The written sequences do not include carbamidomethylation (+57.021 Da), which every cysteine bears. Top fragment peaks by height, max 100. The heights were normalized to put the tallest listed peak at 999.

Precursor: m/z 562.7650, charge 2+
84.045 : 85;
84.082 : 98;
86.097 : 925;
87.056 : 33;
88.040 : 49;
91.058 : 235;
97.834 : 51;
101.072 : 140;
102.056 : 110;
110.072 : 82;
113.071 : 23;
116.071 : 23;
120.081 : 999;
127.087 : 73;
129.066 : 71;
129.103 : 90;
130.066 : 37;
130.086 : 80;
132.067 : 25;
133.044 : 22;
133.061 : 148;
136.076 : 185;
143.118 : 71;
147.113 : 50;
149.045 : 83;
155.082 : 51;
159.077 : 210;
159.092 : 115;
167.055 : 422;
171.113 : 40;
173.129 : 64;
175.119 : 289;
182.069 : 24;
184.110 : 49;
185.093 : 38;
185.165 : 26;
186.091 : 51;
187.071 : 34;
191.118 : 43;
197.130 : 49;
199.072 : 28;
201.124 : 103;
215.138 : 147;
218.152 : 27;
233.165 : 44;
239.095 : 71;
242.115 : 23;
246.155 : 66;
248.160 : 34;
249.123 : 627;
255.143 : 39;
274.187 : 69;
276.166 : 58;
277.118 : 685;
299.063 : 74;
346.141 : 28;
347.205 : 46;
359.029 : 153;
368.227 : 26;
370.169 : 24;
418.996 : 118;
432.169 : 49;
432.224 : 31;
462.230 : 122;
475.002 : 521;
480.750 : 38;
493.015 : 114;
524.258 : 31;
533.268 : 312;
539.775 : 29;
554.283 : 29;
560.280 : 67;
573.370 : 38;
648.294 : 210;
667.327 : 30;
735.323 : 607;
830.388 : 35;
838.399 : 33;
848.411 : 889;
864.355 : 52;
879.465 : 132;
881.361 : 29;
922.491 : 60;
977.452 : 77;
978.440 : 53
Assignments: y1 175.119 | y4 462.230 | y5 533.268 | y6 648.294 | y7 735.323 | y8 848.411 | y9 977.452 | b2 277.118 | a2 249.123 | int(AS) 159.077 | int(LS-CO) 173.129 | int(DA) 187.071 | int(LS) 201.124 | imm(E-H2O) 84.045 | imm(L/I) 86.097 | imm(D) 88.040 | imm(E) 102.056 | imm(F) 120.081
Sequence: FELSDASAER
Match confidence: 0.99
Modified residues: none; Formula: C47H73N13O19; Calculated monoisotopic mass: 1123.5146 Da; Precursor error: +0.8 ppm; Intensity explained: 56%; Bond coverage: 7 of 9; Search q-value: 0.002; Source protein: Aconitate hydratase B (acnB, Q9I2V5); Species: Pseudomonas aeruginosa; Observed mass: 1123.515 Da; Cleavage: one end was not made by the enzyme

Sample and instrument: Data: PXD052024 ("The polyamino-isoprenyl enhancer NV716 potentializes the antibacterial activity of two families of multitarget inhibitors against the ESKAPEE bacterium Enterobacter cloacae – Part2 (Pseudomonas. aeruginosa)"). Taxonomy: Pseudomonas aeruginosa BWHPSA046. Conditions of this sample: strain: PAO1; material: total cell lysate; extract: streptavidin enrichment of desthiobiotin-clicked proteins. Digestion: trypsin. Run on Q Exactive Plus. Charge deconvolution was applied to those fragments whose charge was readable.